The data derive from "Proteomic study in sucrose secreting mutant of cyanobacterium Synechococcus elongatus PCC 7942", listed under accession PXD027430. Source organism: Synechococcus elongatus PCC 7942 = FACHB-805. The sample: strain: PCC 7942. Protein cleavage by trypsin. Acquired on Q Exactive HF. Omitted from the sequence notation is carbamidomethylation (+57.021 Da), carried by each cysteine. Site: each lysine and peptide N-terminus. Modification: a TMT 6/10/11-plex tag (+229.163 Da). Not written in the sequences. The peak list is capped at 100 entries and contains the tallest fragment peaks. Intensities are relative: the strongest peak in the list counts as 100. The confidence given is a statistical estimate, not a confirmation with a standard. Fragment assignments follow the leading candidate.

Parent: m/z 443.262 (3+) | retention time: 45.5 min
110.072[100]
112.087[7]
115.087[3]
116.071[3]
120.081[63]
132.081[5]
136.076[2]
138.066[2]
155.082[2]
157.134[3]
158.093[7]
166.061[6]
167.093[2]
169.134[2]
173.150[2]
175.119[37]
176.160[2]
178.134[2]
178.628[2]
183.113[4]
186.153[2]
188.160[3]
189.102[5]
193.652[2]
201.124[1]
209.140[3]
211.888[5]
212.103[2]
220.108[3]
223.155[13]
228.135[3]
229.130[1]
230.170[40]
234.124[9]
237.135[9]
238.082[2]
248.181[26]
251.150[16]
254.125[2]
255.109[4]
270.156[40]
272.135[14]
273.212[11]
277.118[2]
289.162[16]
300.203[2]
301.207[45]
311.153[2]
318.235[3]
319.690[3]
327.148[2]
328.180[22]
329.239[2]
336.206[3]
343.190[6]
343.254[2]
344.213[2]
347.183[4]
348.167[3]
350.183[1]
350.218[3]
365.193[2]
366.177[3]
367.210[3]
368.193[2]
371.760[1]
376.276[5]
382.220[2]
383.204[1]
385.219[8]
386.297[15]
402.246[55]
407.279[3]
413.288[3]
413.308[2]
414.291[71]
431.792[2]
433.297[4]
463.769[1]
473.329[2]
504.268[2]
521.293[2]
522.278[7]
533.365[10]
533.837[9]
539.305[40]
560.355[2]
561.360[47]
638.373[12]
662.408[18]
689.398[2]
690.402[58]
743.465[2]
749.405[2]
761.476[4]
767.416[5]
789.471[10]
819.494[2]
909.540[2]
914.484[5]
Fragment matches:
175.12  y1
289.16  y2
402.25  y3
539.31  y4
270.16  y4^2
638.37  y5
319.69  y5^2
767.42  y6
914.48  y7
301.21  b1
414.29  b2
561.36  b3
690.40  b4
789.47  b5
463.77  b6^2
158.09  y1-NH3
272.14  y2-NH3
385.22  y3-NH3
521.29  y4-H2O
522.28  y4-NH3
749.41  y6-H2O
273.21  a1
386.30  a2
533.37  a3
662.41  a4
761.48  a5
209.14  int. VH-CO
223.16  int. HL-CO
228.14  int. LN
237.14  int. VH
251.15  int. HL
277.12  int. FE
348.17  int. EVH-H2O
350.22  int. VHL
365.19  int. HLN
366.18  int. EVH
110.07  immonium H
112.09  immonium R-NH3
120.08  immonium F
230.17  whole tag
Peptide call: AIFEVHLNR (99%)
Modifications: only the fixed ones
Calculated mass: 1326.7611 Da
Intensity explained: 79%
Residues whose order the peaks leave open: none